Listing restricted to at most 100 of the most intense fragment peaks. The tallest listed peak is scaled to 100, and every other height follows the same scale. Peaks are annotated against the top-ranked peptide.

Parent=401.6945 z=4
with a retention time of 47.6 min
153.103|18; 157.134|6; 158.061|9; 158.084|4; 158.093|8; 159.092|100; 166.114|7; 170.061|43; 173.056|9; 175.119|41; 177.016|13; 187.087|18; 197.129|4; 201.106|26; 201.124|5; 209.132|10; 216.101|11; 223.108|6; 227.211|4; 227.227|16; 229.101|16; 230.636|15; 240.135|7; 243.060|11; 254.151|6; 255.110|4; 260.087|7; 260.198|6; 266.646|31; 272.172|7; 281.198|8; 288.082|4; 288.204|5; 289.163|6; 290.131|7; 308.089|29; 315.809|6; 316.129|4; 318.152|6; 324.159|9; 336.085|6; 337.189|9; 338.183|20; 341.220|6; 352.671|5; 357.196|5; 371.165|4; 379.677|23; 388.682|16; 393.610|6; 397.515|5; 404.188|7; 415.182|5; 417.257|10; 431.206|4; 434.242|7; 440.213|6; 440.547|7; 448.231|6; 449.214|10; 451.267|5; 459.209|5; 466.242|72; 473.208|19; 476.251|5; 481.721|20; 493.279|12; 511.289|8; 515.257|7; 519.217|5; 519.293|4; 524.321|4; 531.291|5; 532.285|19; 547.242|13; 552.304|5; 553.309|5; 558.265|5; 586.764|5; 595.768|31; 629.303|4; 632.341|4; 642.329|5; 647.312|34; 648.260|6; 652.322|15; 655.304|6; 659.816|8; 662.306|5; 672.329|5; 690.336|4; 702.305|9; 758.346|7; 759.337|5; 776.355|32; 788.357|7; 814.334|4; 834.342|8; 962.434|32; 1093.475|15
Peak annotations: {"y3 +RNK": 417.26, "y3++": 209.13, "y4 +D": 532.29, "y4++": 266.65, "y5 +D": 647.31, "y5++": 324.16, "y6 +E": 776.36, "y6++": 388.68, "y7 +W": 962.43, "y7++": 481.72, "y8 +M": 1093.48, "y8++": 547.24, "y9++ +P": 595.77, "y9+++": 397.52, "y10++ +K": 659.82, "y10+++": 440.21, "b2 +DG": 173.06, "b5 +IKP": 511.29, "b6 +M": 642.33, "y4-NH3": 515.26, "y5-H2O": 629.30, "y6-H2O": 758.35, "y6-H2O++": 379.68, "y7-NH3++": 473.21, "y9-H2O++": 586.76, "b5-H2O": 493.28, "internal PM-CO": 201.11, "internal PM": 229.10, "internal WE": 316.13, "internal KPM": 357.20, "internal PMW": 415.18, "imm(W)": 159.09, "y10+++ iso1": 440.55}
Rank 1: DGIKPMWEDDRNK - secure
Elemental formula: C68H106N20O23S
Calculated monoisotopic mass: 1602.7460 Da
Intensity explained: 47%
Backbone bonds with an ion: 9 of 12
Protein match: Eukaryotic translation initiation factor 4E family member 1c isoform X1 (eif4e1c, A0AC58H109)
Location: 109-121
Organism: Danio rerio
Precursor neutral mass: 1602.749 Da
Residues whose order the peaks leave open: D1-G2, R11-K13

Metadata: Origin (species): Danio rerio. Protease used: trypsin. Which fragmentation method? HCD.